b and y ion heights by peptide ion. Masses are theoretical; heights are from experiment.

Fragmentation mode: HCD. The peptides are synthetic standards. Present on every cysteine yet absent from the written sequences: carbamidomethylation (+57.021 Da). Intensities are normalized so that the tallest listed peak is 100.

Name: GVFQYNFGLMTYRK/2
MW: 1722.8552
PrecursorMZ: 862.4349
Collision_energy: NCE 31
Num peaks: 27
147.1128 3 y1
157.0972 13 b2
303.2139 9 y2
304.1656 27 b3
432.2242 14 b4
466.2773 14 y3
565.2948 3 y9^2
567.3250 29 y4
595.2875 9 b5
646.8264 16 y10^2
698.3654 38 y5
709.3304 3 b6
710.8557 18 y11^2
784.3900 51 y12^2
811.4495 15 y6
833.9241 3 y13^2
856.3988 5 b7
868.4709 86 y7
913.4203 2 b8
1015.5394 54 y8
1026.5044 3 b9
1129.5823 99 y9
1157.5448 1 b10
1258.5925 1 b11
1292.6456 100 y10
1420.7042 26 y11
1567.7726 11 y12

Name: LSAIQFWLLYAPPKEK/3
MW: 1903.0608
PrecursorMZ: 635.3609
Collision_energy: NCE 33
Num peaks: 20
147.1128 8 y1
201.1234 20 b2
272.1605 13 b3
299.6816 10 y5^2
385.2445 3 b4
501.3031 11 y4
598.3559 100 y5
669.3930 36 y6
696.3897 6 y11^2
760.4190 13 y12^2
816.9611 6 y13^2
832.4564 43 y7
846.4509 14 b7
852.4796 6 y14^2
895.9956 7 y15^2
945.5404 36 y8
959.5349 12 b8
1058.6245 20 y9
1244.7037 14 y10
1391.7722 9 y11

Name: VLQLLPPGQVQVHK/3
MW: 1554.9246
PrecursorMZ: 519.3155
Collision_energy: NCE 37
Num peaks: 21
147.1128 10 y1
213.1598 18 b2
284.1717 16 y2
305.6872 1 y5^2
341.2183 22 b3
369.7165 1 y6^2
383.2401 6 y3
398.2272 2 y7^2
446.7536 31 y8^2
454.3024 8 b4
495.2800 100 y9^2
511.2987 7 y4
551.8220 1 y10^2
567.3865 3 b5
610.3671 10 y5
738.4257 3 y6
795.4471 15 y7
892.4999 37 y8
989.5527 40 y9
1102.6367 3 y10
1215.7208 1 y11

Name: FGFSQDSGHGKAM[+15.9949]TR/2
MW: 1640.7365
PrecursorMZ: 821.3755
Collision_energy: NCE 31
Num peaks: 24
175.1190 29 y1
205.0972 20 b2
276.1666 6 y2
352.1656 22 b3
439.1976 9 b4
480.7376 9 y9^2
494.2391 44 y4
538.2511 8 y10^2
602.2804 21 y11^2
622.3341 11 y5
645.7964 100 y12^2
679.3556 75 y6
682.2831 37 b6
719.3306 54 y13^2
747.8413 53 y14^2
816.4145 37 y7
873.4360 35 y8
960.4680 75 y9
963.3955 48 b9
1020.4170 12 b10
1075.4949 39 y10
1148.5120 26 b11
1203.5535 20 y11
1290.5856 10 y12

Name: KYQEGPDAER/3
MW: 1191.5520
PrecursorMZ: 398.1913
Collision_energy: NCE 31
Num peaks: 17
175.1190 38 y1
188.1030 1 y3^2
210.6157 2 b3^2
275.1370 6 b4^2
292.1656 15 b2
294.1428 36 y5^2
304.1616 15 y2
322.6536 2 y6^2
375.1987 79 y3
420.2242 27 b3
490.2256 100 y4
549.2667 9 b4
587.2784 41 y5
606.2882 10 b5
644.2998 11 y6
773.3424 2 y7
818.3679 1 b7